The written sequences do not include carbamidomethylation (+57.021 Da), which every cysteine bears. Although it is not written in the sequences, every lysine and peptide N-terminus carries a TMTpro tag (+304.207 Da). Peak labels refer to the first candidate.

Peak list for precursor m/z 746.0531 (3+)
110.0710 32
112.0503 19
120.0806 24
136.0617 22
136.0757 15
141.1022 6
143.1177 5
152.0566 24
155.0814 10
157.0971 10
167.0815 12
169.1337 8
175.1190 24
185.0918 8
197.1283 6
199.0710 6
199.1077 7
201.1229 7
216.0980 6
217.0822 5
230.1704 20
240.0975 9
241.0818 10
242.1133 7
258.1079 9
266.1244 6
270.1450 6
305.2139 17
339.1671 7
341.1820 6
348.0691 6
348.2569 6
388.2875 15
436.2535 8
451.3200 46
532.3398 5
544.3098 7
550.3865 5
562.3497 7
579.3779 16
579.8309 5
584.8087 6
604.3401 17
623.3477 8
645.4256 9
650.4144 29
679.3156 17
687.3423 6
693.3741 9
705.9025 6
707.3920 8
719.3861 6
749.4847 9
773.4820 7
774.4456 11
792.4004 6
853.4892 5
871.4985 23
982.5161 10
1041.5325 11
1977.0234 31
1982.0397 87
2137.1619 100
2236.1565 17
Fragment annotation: {"y1 +R": 175.1190, "y4 +DMK": 853.4892, "y6++ +WE": 584.8087, "b2 +NL": 532.3398, "b3 +L": 645.4256, "b4 +Q": 773.4820, "parent": 2236.1565, "cleaved tag": 305.2139}
Peptide matches:
#1 NLLQQS[Phospho]WEDMKR	probable
Chemical formula: C82[13C]14H157N22[15N]4O30PS
Precursor error: +0.3 ppm
Explained intensity: 10%
Bond coverage: 6 of 11
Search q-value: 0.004
Protein match: Disks large homolog 5 (Dlg5, A0A8I6GLX4)
Position in protein: 259-270
Species: Rattus norvegicus
Measured neutral mass: 2235.137 Da

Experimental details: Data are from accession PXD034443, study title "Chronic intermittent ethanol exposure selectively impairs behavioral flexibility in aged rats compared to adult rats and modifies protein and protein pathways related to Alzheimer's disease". The biological source of the sample is Rattus norvegicus. Recorded for this sample: material: hippocampus; time: young adult (8 weeks old at start); extract: phosphopeptide enrichment; tmt mix: ethanol gavage and water gavage rats; fraction: 10. The digestion used trypsin. Recorded on Q Exactive HF.